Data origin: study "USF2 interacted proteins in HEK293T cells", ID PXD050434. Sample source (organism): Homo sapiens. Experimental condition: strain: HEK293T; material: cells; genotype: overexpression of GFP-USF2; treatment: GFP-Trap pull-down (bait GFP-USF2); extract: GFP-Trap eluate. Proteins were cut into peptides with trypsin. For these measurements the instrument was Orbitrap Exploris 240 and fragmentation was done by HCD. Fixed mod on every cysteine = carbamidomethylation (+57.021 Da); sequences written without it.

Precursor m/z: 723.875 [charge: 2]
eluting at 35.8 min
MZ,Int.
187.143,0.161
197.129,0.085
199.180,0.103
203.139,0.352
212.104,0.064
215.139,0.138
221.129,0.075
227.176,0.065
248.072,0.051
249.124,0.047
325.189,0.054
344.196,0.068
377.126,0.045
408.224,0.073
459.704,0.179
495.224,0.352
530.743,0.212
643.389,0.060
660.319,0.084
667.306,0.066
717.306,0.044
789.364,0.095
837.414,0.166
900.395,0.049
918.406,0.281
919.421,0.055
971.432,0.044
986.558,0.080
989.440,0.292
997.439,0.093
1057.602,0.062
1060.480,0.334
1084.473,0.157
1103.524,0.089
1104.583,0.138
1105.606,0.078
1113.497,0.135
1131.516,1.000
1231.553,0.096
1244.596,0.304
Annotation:
203.14 y2 +IA
660.32 b6
789.36 b7 +E
918.41 b8 +E
459.70 b8 2+
989.44 b9 +A
495.22 b9 2+
1060.48 b10 +A
530.74 b10 2+
1131.52 b11 +A
1244.60 b12 +I
900.40 b8-H2O
971.43 b9-H2O
1113.50 b11-H2O
1103.52 a11
199.18 internal II-CO
227.18 internal II
Interpretation: KSESEVEEAAAIIA 0.99
Theoretical neutral mass: 1445.7250 Da
Intensity explained: 67%
Bond coverage: 7 of 13
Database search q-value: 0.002
Protein's organism: Homo sapiens
Precursor neutral mass: 1445.735 Da
Residues whose order the peaks leave open: K1-V6, I13-A14